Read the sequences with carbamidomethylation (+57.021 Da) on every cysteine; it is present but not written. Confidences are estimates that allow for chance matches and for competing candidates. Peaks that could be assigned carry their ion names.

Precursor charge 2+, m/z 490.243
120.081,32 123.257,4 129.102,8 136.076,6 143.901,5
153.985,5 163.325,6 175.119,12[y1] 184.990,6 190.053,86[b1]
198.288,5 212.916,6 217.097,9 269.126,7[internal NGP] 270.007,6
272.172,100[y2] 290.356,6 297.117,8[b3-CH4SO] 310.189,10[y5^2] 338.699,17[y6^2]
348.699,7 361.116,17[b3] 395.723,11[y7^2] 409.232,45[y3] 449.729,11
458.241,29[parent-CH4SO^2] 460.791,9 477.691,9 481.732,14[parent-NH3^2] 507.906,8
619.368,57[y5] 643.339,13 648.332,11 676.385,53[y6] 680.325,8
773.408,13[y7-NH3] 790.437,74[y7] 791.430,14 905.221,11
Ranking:
1. [Acetyl]-M[Oxidation]NGPLHPR - 0.99
Modified residues: acetylation on the N-terminus and oxidation on M1
Elemental formula: C41H66N14O12S
Monoisotopic mass: 978.4705 Da
Bonds covered: 6 of 7
Neutral mass: 978.471 Da

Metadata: organism=Homo sapiens. Precursor fragmentation: HCD.